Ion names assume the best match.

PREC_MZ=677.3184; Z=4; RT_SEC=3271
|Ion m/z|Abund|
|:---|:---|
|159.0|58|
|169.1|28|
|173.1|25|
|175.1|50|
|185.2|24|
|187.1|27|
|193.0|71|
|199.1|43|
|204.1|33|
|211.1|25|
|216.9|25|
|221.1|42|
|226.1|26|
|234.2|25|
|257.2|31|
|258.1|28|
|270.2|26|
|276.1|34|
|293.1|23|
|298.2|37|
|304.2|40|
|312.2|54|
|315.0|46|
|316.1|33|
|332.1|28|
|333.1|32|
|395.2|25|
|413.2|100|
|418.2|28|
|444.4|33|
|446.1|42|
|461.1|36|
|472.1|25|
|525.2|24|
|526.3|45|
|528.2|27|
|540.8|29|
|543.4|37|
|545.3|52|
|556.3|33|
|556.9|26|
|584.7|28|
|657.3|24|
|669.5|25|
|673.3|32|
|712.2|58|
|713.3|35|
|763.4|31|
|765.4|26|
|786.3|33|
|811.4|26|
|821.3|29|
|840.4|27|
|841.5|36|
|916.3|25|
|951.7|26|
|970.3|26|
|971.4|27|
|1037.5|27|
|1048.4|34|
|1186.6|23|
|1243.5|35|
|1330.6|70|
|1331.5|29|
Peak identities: [(211.1, "b2-NH3"), (276.1, "y2"), (315.0, "b3"), (395.2, "y3-H2O"), (413.2, "y3"), (444.4, "y12 3+"), (526.3, "y4"), (657.3, "y12-NH3 2+ or y12-H2O 2+"), (673.3, "b7"), (712.2, "y6"), (713.3, "y6 13C"), (786.3, "b8"), (840.4, "y15 2+"), (841.5, "y7"), (970.3, "y8"), (1186.6, "y10"), (1243.5, "y11"), (1330.6, "y12"), (1331.5, "y12 13C")]
Possible peptides:
* VQSGMGLILQGYESGSEEEGEIHEK: secure, 99%
Mods: none
Matched intensity: 33%
From protein: Serine/threonine-protein kinase PRP4 homolog (PRP4K, Q13523)
Residues: 129-153
Observed mass: 2705.244 Da
Residues whose order the peaks leave open: V1-S3, G4-L7, L9-Q10, G11-E13, S16-E17, G20-E21, E24-K25

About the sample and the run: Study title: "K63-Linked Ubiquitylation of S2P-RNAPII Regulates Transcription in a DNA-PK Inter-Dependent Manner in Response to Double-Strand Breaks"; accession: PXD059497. The sample originates from Homo sapiens. Experimental condition: strain: U2OS; material: cell lysate immunoprecipitate; treatment: neocarzinostatin; time: 2 h; antibody: S2P-RNAPII; extract: immunoprecipitation, on-bead digestion. Proteolytic enzyme: trypsin. The fragmentation method was HCD, and the measurements were made on Orbitrap Fusion Lumos. Fragment m/z values are accurate only to about 0.5.